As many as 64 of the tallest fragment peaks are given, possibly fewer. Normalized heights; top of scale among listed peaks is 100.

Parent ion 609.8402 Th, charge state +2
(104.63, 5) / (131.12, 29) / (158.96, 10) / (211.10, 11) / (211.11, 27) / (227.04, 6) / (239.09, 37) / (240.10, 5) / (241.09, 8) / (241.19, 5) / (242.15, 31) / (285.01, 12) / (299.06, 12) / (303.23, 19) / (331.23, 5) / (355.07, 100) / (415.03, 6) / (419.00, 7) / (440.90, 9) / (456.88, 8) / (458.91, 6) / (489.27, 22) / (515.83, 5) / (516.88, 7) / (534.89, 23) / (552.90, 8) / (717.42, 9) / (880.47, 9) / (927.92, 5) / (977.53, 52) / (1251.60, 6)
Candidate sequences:
* IQPYEGTVIAK (90%)
Calculated monoisotopic mass: 1217.6656 Da
Precursor mass error: +0.2 ppm
Explained intensity: 25%
Protein's organism: Synechocystis sp.
Order not shown by the fragments: I1-Q2, E5-V8, I9-K11
Ions assigned:
242.15 b2
331.23 y3
489.27 y9 2+
717.42 y7
880.47 y8
977.53 y9

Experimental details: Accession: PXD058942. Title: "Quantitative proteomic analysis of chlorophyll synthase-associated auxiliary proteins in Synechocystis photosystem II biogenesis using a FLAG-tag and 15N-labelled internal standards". Source species: Synechocystis sp. PCC 6803. Experimental condition: strain: FLAG-ChlG/ΔchlG/ΔhliC; genotype: FLAG-tagged ChlG, chlG deletion, hliC knockout; material: thylakoid membranes; treatment: high light (300 µmol photons m-2 s-1); time: 2 h high light; medium: BG11; extract: anti-FLAG pulldown of FLAG-ChlG complexes. Proteins were cut into peptides with trypsin. MS/MS acquired on Q Exactive HF.